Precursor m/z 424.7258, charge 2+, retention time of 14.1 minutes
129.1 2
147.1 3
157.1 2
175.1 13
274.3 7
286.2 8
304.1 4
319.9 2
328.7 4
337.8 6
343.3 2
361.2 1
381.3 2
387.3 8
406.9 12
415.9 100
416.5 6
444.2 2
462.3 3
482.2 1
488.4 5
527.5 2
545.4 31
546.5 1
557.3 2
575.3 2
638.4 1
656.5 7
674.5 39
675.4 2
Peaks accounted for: a2 (147.1) | b2-H2O (157.1) | b2 or y1 (175.1) | y2 (274.3) | b3-H2O (286.2) | b3 (304.1) | y6^2+ (337.8) | b4 (361.2) | y7^2+ (381.3) | y3 (387.3) | parent-H2O^2+ (415.9) | b5-H2O (444.2) | b5 (462.3) | y4 (488.4) | y5 (545.4) | y5 iso1 (546.5) | b6-H2O (557.3) | b6 (575.3) | y6 (674.5) | y6 iso1 (675.4)
Suggested sequence: SSEGTLVR
Assignment confidence: 99%
Competing matches: none in contention
Chemical formula: C34H61N11O14
Matched intensity: 87%
Protein match: Large ribosomal subunit protein uL24 (rplX, Q8A487)
Observed mass: 847.437 Da
Order not fixed by the main ion series: V7-R8

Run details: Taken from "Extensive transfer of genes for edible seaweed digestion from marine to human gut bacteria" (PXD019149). Species: Bacteroides thetaiotaomicron. Sample details: strain: 3731. The digestion used trypsin. The peptide ions were fragmented by CID; the mass spectrometer was LTQ Orbitrap Classic. Fragment m/z values are accurate only to about 0.5.